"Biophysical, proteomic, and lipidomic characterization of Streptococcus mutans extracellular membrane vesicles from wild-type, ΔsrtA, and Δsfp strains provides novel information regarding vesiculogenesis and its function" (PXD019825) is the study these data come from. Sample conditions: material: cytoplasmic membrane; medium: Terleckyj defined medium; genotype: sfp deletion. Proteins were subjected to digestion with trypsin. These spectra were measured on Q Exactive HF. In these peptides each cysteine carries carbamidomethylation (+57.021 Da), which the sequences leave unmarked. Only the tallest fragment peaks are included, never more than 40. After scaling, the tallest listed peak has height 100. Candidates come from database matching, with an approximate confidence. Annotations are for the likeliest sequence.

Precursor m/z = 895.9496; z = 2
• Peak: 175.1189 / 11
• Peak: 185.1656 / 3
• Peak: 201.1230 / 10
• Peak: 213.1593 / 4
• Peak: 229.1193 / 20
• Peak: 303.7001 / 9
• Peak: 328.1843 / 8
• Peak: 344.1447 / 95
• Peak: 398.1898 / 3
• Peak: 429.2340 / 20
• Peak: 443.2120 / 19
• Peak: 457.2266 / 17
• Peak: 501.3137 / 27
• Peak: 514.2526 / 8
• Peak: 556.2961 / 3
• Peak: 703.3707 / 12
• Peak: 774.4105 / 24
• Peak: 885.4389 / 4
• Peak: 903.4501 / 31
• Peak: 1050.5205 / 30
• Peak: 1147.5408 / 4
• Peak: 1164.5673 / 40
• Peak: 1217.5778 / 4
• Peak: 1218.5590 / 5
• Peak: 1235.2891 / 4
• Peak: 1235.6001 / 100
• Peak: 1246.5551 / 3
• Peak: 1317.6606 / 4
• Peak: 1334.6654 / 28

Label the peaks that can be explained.
1235.6001 y11
344.1447 b3
1164.5673 y10
903.4501 y8
1050.5205 y9
1334.6654 y12
501.3137 y4
774.4105 y7
429.2340 a4
229.1193 b2
443.2120 internal DDLV
457.2266 b4
703.3707 y6
175.1189 y1
201.1230 a2
328.1843 internal DLV
213.1593 internal LV
885.4389 y8-H2O
1147.5408 y10-NH3
1217.5778 y11-H2O
556.2961 b5
185.1656 internal LV-CO

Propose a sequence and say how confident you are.
IDDLVANFEASDNIVR
ID confidence: firm

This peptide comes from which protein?
D-3-phosphoglycerate dehydrogenase (IGS65_000500, A0AAX1K2S6), residues 370 to 385.

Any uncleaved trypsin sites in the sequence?
No site was missed.

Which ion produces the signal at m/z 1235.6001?
m/z 1235.6001 corresponds to y11, i.e. the last 11 residues (ANFEASDNIVR), charge 1+.